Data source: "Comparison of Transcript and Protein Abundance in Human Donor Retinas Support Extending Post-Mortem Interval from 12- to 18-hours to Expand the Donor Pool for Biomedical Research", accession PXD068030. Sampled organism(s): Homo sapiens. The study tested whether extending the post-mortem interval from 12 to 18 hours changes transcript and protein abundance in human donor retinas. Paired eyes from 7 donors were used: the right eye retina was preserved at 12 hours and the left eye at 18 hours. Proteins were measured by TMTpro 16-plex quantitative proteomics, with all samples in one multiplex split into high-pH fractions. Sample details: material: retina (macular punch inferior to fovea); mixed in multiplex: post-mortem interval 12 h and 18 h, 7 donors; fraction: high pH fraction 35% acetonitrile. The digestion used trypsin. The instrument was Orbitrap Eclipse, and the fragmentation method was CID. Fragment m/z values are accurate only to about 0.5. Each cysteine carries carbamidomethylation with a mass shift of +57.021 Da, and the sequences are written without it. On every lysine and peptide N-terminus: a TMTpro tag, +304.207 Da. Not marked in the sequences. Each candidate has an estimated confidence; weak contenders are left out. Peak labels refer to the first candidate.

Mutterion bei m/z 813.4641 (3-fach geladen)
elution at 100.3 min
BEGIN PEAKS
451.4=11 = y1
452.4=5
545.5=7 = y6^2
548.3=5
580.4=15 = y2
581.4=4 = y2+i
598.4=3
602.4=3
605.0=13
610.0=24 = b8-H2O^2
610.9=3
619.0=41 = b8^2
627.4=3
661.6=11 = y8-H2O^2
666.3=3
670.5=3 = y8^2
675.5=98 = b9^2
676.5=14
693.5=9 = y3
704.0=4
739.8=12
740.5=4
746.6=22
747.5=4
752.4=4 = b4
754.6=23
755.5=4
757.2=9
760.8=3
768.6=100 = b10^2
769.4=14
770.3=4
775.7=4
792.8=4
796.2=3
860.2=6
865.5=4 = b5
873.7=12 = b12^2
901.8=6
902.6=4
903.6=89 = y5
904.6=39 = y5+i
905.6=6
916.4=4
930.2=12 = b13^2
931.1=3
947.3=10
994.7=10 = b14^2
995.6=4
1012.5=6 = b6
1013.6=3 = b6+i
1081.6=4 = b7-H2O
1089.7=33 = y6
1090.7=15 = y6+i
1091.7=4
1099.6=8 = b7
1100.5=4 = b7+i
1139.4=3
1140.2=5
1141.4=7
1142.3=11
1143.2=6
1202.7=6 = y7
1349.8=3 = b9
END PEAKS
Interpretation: GNEFLFSHLWPLIEK
Certainty: secure
Other possibilities: none close
PTMs: only the fixed ones
Precursor mass error: +2.0 ppm
Backbone bonds with an ion: 10 of 14
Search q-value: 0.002
Source protein: Isoamyl acetate-hydrolyzing esterase 1 homolog (IAH1, Q2TAA2)
Residues the ladder does not order: G1-F4, P11-L12